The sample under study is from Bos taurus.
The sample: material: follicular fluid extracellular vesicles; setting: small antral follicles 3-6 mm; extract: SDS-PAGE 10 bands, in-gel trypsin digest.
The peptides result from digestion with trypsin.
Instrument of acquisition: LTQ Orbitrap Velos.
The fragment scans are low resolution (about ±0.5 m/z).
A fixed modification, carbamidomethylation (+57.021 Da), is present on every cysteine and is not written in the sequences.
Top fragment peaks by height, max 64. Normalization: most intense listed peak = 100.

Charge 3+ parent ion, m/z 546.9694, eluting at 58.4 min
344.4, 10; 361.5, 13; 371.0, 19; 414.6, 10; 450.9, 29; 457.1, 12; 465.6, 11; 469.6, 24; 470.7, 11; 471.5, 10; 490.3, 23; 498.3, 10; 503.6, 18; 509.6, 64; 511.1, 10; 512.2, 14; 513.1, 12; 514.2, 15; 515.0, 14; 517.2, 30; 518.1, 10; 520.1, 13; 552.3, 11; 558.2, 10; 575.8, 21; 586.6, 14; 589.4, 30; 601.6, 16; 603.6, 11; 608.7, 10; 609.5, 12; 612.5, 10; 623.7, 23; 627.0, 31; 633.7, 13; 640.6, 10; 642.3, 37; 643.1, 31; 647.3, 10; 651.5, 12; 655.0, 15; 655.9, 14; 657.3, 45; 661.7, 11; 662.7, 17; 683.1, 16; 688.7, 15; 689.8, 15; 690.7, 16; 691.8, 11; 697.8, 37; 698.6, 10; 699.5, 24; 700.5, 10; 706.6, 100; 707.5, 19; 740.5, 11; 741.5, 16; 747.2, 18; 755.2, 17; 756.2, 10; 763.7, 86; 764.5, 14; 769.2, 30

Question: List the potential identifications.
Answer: INKLRDSLFNYQK (high, 99%)

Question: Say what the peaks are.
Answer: 706.6 is y11++, 763.7 is y12++, 509.6 is y12+++, 642.3 is y10++, 699.5 is y5, 371.0 is b6++, 747.2 is b12++, 601.6 is b10++, 683.1 is b11++, 740.5 is b6, 552.3 is y4, 700.5 is y5 iso1

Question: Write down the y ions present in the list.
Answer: y4, y5, y10, y11 and y12.